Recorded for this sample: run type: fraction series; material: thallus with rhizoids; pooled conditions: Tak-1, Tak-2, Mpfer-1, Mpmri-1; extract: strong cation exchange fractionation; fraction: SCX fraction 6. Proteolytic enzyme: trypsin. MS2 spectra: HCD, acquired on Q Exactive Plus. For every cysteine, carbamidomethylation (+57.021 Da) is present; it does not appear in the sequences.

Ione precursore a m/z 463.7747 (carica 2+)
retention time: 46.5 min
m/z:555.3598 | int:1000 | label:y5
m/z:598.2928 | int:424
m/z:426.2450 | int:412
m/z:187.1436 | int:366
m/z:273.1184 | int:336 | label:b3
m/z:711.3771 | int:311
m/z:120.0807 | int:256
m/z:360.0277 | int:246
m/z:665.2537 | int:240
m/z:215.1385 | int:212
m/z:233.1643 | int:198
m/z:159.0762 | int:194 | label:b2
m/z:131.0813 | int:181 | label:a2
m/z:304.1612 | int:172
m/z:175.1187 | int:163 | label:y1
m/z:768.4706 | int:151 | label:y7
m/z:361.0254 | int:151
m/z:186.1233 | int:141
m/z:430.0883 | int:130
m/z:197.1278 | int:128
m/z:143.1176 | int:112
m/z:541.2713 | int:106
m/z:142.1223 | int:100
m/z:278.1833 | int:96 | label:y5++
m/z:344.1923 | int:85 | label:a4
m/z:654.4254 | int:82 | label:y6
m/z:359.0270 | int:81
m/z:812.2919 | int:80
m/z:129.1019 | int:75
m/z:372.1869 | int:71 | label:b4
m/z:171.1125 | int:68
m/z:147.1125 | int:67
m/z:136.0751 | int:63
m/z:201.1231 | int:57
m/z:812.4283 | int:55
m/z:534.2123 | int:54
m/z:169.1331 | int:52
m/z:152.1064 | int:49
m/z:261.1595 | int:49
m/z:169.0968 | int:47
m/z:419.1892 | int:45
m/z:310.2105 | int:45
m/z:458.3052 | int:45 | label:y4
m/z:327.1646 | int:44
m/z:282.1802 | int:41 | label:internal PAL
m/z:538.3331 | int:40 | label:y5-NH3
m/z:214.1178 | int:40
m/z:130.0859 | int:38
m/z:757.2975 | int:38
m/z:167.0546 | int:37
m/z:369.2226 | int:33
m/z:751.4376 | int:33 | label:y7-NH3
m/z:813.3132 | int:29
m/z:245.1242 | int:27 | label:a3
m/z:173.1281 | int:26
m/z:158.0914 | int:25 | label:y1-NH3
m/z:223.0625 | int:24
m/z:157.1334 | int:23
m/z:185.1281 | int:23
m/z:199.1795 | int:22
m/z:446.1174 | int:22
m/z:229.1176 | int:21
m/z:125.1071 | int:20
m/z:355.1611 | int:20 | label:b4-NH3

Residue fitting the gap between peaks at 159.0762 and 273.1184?
The spacing of 114.0422 matches asparagine (N), whose residue mass is 114.0429.

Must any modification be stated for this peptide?
None.

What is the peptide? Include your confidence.
- SANVPALVR | 0.99